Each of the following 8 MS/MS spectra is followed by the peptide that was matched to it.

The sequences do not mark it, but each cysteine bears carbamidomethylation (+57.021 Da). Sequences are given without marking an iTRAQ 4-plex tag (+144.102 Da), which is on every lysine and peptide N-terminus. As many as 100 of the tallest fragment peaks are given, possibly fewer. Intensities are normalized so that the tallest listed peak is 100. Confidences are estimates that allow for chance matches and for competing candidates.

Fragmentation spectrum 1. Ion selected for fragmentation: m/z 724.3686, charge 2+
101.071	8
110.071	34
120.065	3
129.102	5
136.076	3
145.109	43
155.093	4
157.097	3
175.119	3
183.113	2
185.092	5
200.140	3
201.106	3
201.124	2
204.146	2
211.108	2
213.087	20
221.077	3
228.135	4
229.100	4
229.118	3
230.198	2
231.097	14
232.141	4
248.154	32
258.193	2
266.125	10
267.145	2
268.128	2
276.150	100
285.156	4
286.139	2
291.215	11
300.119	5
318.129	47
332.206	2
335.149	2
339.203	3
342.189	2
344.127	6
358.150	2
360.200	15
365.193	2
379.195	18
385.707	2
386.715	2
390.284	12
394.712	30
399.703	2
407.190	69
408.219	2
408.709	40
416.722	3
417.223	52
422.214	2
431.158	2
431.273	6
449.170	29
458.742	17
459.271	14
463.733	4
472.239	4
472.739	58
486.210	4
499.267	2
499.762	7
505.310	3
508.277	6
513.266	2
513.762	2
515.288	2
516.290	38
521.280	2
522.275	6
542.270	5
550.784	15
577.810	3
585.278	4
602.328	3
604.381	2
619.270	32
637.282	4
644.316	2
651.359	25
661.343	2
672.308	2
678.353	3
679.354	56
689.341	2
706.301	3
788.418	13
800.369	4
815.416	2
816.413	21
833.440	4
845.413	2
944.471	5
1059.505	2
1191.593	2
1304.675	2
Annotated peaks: 120.065 [y1 +T], 232.141 [b1 +S], 360.200 [b2 +Q], 459.271 [b3 +V], 516.290 [b4 +G], 679.354 [b5 +Y], 816.413 [b6 +H], 408.709 [b6++], 944.471 [b7 +Q], 472.739 [b7++], 522.275 [b8++ +V], 550.784 [b9++ +G], 231.097 [y2-H2O], 342.189 [b2-H2O], 499.267 [b4-NH3], 661.343 [b5-H2O], 399.703 [b6-H2O++], 463.733 [b7-H2O++], 513.266 [b8-H2O++], 513.762 [b8-NH3++], 542.270 [b9-NH3++], 204.146 [a1], 332.206 [a2], 431.273 [a3], 651.359 [a5], 788.418 [a6], 268.128 [internal-GVE-H2O], 285.156 [internal-QVG], 286.139 [internal-GVE], 358.150 [internal-GYH], 365.193 [internal-HQV], 422.214 [internal-HQVG], 486.210 [internal-GYHQ], 101.071 [imm(Q)], 110.071 [imm(H)], 136.076 [imm(Y)], 145.109 [tag ion]
What it could be:
* SQVGYHQVGVET, very strong
Explained intensity: 43% | Bond coverage: 10 of 11 | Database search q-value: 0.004

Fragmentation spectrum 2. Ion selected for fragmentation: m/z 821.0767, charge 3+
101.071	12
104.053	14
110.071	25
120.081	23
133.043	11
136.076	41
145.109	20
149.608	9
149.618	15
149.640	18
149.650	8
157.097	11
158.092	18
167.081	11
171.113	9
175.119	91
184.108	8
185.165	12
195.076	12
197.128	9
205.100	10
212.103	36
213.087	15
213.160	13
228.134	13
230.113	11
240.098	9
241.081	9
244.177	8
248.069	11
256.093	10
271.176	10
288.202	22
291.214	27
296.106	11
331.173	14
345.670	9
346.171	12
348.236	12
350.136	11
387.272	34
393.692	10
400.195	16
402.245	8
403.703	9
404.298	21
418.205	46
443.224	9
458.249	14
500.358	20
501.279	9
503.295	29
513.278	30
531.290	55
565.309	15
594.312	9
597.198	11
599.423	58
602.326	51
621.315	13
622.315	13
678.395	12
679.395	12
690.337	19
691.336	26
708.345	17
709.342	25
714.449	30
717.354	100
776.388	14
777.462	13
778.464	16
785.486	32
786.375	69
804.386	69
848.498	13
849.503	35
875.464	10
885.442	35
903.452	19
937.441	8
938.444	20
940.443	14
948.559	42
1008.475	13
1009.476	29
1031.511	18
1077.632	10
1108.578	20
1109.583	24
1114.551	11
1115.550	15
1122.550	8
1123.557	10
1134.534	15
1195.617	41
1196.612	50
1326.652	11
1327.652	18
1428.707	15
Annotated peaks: 175.119 [y1 +R], 288.202 [y2 +L], 387.272 [y3 +V], 500.358 [y4 +I], 599.423 [y5 +V], 714.449 [y6 +D], 785.486 [y7 +A], 948.559 [y8 +Y], 1108.578 [y9 +C], 1195.617 [y10 +S], 1326.652 [y11 +M], 331.173 [b2 +GE], 418.205 [b3 +S], 531.290 [b4 +L], 602.326 [b5 +A], 717.354 [b6 +D], 804.386 [b7 +S], 903.452 [b8 +V], 1031.511 [b9 +Q], 158.092 [y1-NH3], 271.176 [y2-NH3], 400.195 [b3-H2O], 513.278 [b4-H2O], 786.375 [b7-H2O], 885.442 [b8-H2O], 1114.551 [b10-H2O], 503.295 [a4], 776.388 [a7], 875.464 [a8], 185.165 [internal-VI-CO], 212.103 [internal-QT-H2O], 213.160 [internal-VI], 228.134 [internal-VQ], 230.113 [internal-QT], 248.069 [internal-SC], 350.136 [internal-YAD], 101.071 [imm(Q)], 104.053 [imm(M)], 133.043 [imm(C(cam))], 136.076 [imm(Y)], 145.109 [tag ion], 1109.583 [y9 M+1], 1115.550 [b10-H2O M+1], 1196.612 [y10 M+1], 1327.652 [y11 M+1]
What it could be:
* GESLADSVQTMSCYADVIVLR as its M+3 isotope, very strong
Explained intensity: 63% | Bond coverage: 19 of 20 | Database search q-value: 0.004 | Source protein: Multifunctional protein CAD (Cad, B2RQC6) | Species: Mus musculus

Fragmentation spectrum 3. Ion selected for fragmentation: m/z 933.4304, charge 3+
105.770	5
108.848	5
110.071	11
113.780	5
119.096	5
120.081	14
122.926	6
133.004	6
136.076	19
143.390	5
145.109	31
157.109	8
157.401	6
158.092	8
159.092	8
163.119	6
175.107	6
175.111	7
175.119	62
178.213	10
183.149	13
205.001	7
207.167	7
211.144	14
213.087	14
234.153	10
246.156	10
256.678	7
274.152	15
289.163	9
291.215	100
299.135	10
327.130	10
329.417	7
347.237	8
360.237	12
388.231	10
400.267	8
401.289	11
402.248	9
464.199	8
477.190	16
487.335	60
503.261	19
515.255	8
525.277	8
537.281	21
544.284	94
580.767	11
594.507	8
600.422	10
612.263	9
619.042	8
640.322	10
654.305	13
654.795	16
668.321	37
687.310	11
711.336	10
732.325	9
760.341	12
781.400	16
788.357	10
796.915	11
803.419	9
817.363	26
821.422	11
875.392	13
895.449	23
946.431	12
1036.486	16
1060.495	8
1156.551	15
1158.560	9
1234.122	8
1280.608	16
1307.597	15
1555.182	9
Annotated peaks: 175.119 [y1 +R], 246.156 [y2 +A], 544.284 [y5 +PSN], 788.357 [y7 +ED], 875.392 [y8 +S], 946.431 [y9 +A], 1156.551 [y11 +PL], 537.281 [b4], 668.321 [b5 +M], 781.400 [b6 +L], 895.449 [b8 +GG], 157.109 [y1-H2O], 158.092 [y1-NH3], 640.322 [a5], 299.135 [internal-PSN], 120.081 [imm(F)], 145.109 [tag ion]
What it could be:
* SFTGMLGGASSGAEEDPLASEDPSNAR as its M+1 isotope, strong
Explained intensity: 34% | Bond coverage: 11 of 26 | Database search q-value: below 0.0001 | Source protein: Kinesin family member 13B (Kif13b, A0A286YCV9) | Species: Mus musculus

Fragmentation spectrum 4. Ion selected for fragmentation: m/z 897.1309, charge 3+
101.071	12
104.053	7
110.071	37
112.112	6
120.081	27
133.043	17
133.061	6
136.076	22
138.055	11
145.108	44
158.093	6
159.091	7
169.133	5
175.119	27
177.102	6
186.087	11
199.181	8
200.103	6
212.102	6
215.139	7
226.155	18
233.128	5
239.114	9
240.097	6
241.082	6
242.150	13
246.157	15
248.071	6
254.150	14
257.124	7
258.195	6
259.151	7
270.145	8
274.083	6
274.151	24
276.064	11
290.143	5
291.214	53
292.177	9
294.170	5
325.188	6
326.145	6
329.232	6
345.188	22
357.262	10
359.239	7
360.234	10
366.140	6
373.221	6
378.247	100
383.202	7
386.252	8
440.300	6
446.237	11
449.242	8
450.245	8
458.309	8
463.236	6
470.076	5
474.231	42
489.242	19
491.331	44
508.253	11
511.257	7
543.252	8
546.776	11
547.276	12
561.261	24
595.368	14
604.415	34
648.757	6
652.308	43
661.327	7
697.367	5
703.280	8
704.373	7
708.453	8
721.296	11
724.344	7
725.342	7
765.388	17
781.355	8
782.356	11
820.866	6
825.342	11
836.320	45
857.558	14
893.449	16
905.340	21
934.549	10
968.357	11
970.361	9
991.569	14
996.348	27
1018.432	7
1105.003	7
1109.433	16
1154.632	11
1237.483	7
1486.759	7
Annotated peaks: 175.119 [y1 +R], 359.239 [y3 +AL], 458.309 [y4 +V], 595.368 [y5 +H], 708.453 [y6 +L], 934.549 [y8 +PE], 991.569 [y9 +G], 1154.632 [y10 +Y], 259.151 [b1 +N], 489.242 [b3 +TE], 652.308 [b4 +Y], 765.388 [b5 +L], 893.449 [b6 +Q], 158.093 [y1-NH3], 440.300 [y4-H2O], 101.071 [imm(Q)], 110.071 [imm(H)], 136.076 [imm(Y)], 145.108 [tag ion]
What it could be:
* NTEYLQQAALEEYGPELHVALR as its M+1 isotope, very strong
Explained intensity: 24% | Bond coverage: 13 of 21 | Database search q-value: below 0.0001 | Source protein: Sorting nexin-14 (Snx14, Q8BHY8) | Species: Mus musculus

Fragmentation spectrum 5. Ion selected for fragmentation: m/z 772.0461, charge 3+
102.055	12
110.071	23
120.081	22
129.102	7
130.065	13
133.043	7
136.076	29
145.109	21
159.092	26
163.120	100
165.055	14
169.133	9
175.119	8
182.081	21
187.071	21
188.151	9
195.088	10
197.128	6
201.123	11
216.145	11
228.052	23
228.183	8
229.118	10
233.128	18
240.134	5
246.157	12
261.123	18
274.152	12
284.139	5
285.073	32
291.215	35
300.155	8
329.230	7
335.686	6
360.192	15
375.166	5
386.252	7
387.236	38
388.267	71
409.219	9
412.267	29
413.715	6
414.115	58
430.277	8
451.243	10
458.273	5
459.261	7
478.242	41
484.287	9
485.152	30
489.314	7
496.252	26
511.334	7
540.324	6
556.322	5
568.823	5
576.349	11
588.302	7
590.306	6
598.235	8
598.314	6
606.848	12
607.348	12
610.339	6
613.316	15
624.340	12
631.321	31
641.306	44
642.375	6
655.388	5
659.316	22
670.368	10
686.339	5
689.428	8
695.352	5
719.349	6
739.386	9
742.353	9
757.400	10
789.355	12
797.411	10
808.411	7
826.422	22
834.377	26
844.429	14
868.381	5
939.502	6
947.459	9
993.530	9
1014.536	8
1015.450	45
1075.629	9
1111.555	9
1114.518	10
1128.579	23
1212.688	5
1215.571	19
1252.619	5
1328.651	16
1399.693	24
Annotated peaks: 182.081 [y1 +Y], 274.152 [b1 +E], 387.236 [b2 +I], 484.287 [b3 +P], 670.368 [b4 +W], 757.400 [b5 +S], 844.429 [b6 +S], 1014.536 [b8 +IG], 1128.579 [b9 +N], 739.386 [b5-H2O], 826.422 [b6-H2O], 939.502 [b7-H2O], 1111.555 [b9-NH3], 246.157 [a1], 642.375 [a4], 102.055 [imm(E)], 133.043 [imm(C(cam))], 136.076 [imm(Y)], 159.092 [imm(W)], 145.109 [tag ion]
What it could be:
* EIPWSSIGNPYVVECTGVY, very strong
Explained intensity: 20% | Bond coverage: 9 of 18 | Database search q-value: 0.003 | Source protein: Glyceraldehyde-3-phosphate dehydrogenase, testis-specific (Gapdhs, Q64467) | Species: Mus musculus

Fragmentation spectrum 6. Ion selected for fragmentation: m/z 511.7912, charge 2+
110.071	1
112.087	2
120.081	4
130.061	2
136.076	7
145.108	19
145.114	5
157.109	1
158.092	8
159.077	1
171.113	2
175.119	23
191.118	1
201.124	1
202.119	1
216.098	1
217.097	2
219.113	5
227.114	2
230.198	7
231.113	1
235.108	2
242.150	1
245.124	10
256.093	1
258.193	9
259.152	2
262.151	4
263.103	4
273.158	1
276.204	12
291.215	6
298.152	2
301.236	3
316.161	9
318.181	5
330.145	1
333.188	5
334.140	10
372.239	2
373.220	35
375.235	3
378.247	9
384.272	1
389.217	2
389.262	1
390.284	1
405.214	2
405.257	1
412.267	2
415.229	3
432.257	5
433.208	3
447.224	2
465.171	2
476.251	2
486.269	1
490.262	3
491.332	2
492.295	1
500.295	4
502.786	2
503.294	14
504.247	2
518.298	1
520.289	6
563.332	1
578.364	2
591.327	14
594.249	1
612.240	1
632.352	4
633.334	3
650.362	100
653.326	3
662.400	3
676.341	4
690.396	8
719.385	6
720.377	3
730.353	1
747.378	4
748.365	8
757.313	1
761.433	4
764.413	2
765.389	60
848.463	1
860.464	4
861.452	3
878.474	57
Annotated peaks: 175.119 [y1 +R], 262.151 [y2 +S], 333.188 [y3 +A], 432.257 [y4 +V], 503.294 [y5 +A], 650.362 [y6 +F], 765.389 [y7 +N[+0.9840]], 258.193 [b1 +L], 373.220 [b2 +N[+0.9840]], 520.289 [b3 +F], 591.327 [b4 +A], 690.396 [b5 +V], 761.433 [b6 +A], 848.463 [b7 +S], 157.109 [y1-H2O], 158.092 [y1-NH3], 245.124 [y2-NH3], 316.161 [y3-NH3], 415.229 [y4-NH3], 486.269 [y5-NH3], 632.352 [y6-H2O], 633.334 [y6-NH3], 747.378 [y7-H2O], 748.365 [y7-NH3], 230.198 [a1], 492.295 [a3], 563.332 [a4], 662.400 [a5], 502.786 [p-H2O++], 159.077 [internal-AS], 171.113 [internal-AV], 191.118 [internal-FA-CO], 219.113 [internal-FA], 235.108 [internal-N[+0.9840]F-CO], 242.150 [internal-AVA], 263.103 [internal-N[+0.9840]F], 318.181 [internal-FAV], 334.140 [internal-N[+0.9840]FA], 389.217 [internal-FAVA], 433.208 [internal-N[+0.9840]FAV], 112.087 [imm(R-NH3)], 120.081 [imm(F)], 145.108 [tag ion]
What it could be:
* LN[+0.9840]FAVASR, very strong
Explained intensity: 69% | Bond coverage: 7 of 7 | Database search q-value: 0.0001 | Source protein: Protein disulfide-isomerase A3 (Pdia3, P27773) | Species: Mus musculus

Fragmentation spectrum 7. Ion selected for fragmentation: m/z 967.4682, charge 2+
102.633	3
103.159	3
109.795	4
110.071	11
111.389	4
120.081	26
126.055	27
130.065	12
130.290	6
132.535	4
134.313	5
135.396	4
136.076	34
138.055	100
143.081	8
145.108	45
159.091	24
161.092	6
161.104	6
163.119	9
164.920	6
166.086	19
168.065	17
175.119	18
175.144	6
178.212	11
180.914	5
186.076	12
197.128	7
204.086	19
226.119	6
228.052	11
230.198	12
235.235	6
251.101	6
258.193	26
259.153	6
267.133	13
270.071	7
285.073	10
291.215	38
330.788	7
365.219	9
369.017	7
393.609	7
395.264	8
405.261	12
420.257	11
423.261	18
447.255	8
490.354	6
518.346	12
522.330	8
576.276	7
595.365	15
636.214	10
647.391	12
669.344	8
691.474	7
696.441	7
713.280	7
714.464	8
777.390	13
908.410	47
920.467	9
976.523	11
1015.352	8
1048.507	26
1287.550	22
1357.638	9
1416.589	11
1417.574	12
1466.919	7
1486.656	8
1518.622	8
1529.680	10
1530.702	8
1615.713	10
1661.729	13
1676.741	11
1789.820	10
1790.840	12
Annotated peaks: 291.215 [y1 +K], 420.257 [y2 +E], 908.410 [y6], 1287.550 [y9 +YTD], 1416.589 [y10 +E], 1529.680 [y11 +L], 1676.741 [y12 +F], 258.193 [b1 +L], 405.261 [b2 +F], 518.346 [b3 +L], 647.391 [b4 +E], 230.198 [a1], 490.354 [a3], 120.081 [imm(F)], 136.076 [imm(Y)], 145.108 [tag ion]
What it could be:
* LFLEYTDSSYEEK with a sodium ion in place of a proton (+21.982 Da) (unlocalised), strong
Source protein: Glutathione S-transferase Mu 7 (Gstm7, Q80W21) | Species: Mus musculus

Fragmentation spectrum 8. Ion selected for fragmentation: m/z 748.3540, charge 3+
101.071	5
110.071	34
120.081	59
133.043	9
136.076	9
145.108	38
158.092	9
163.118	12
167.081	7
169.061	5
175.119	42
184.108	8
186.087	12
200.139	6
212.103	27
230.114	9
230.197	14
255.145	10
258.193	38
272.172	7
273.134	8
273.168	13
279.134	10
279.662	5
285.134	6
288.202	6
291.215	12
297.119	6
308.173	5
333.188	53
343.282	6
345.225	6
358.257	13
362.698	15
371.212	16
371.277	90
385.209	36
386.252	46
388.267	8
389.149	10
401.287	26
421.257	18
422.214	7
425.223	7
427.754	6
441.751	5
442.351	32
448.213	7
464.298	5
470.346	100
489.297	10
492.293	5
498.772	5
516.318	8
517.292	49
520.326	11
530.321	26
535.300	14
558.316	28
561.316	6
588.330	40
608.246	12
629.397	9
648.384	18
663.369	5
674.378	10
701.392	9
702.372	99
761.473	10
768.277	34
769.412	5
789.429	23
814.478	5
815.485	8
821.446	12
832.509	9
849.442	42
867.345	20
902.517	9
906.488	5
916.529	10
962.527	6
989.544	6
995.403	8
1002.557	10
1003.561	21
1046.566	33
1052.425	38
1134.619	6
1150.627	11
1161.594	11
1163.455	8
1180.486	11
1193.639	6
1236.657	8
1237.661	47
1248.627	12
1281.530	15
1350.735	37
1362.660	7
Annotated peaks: 175.119 [y1 +R], 333.188 [y3 +GT], 448.213 [y4 +N[+0.9840]], 608.246 [y5 +C], 768.277 [y6 +C], 867.345 [y7 +V], 995.403 [y8 +Q], 1052.425 [y9 +G], 1180.486 [y10 +Q], 1281.530 [y11 +T], 273.168 [b2 +GA], 386.252 [b3 +L], 517.292 [b4 +M], 588.330 [b5 +A], 702.372 [b6 +N], 849.442 [b7 +F], 962.527 [b8 +L], 158.092 [y1-NH3], 1163.455 [y10-NH3], 358.257 [a3], 489.297 [a4], 674.378 [a6], 821.446 [a7], 101.071 [imm(Q)], 120.081 [imm(F)], 133.043 [imm(C(cam))], 145.108 [tag ion]
What it could be:
* GALMANFLTQGQVCCN[+0.9840]GTR, very strong
Explained intensity: 39% | Bond coverage: 16 of 18 | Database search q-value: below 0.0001 | Source protein: 4-trimethylaminobutyraldehyde dehydrogenase (Aldh9a1, Q9JLJ2) | Species: Mus musculus

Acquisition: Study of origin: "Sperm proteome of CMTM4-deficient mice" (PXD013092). The sample was obtained from Mus musculus. enzyme=trypsin. Run on Q Exactive.